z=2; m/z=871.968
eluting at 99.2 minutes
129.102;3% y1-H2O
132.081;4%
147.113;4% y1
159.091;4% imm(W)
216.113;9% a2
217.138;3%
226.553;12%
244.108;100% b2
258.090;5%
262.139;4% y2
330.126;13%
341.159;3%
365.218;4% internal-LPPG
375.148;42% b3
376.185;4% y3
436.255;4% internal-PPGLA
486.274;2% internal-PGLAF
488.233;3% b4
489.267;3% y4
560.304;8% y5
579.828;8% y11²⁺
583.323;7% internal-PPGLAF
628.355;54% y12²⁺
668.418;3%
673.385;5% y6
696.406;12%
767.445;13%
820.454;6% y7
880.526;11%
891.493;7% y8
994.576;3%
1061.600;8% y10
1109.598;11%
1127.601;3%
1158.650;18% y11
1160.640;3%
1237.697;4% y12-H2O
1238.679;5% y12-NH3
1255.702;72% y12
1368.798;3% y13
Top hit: GWMLPPGLAFIAINDK
Reliability: confident, 99%
Modified residues: none
Cleavages seen: 13 of 15
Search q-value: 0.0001
From protein: Serine-pyruvate aminotransferase/archaeal aspartate aminotransferase (Ferpe_0342, H9UAE0)
Location: 192-207
Organism: Fervidobacterium pennivorans
Order not shown by the fragments: G1-W2, G7-L8

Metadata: Sampled organism(s): Fervidobacterium pennivorans DSM 9078. Recorded for this sample: strain: DSM 9078; genome: CP003260. Protease used: trypsin. MS/MS acquired on Orbitrap Exploris 480.